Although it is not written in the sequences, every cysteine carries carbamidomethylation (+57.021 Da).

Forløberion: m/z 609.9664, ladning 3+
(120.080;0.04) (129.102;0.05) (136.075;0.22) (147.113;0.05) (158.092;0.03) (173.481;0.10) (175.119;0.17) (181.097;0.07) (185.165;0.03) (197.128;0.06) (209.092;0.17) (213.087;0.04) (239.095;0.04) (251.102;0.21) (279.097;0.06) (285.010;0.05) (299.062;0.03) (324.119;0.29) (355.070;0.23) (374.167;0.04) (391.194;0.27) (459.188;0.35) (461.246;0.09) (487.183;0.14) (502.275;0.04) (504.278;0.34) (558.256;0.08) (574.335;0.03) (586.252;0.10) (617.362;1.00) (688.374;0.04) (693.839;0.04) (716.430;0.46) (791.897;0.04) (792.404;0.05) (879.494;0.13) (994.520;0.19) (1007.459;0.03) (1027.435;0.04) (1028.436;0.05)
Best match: (pyro)-QISDGEREELNLTANR (prob. 90%)
Chemical formula: C74H122N24O30; Theoretical neutral mass: 1826.8759 Da; Precursor mass error: +0.8 ppm; Intensity explained: 8%; Cleavages seen: 5 of 15; Protein: BAG family molecular chaperone regulator 2 (BAG2, O95816); Protein's organism: Homo sapiens; Precursor neutral mass: 1826.877 Da
Identified fragments: 158.092 (y1-NH3), 175.119 (y1), 197.128 (a2), 461.246 (y4), 574.335 (y5), 688.374 (y6), 1027.435 (b9)

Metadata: Taxonomy: Homo sapiens. Recorded for this sample: strain: HEK293 (PKR suppressed); material: cells; time: 48 h after transfection; extract: GFP-Trap pull-down, tryptic digest. The digest was prepared with trypsin. Instrument = Orbitrap Fusion.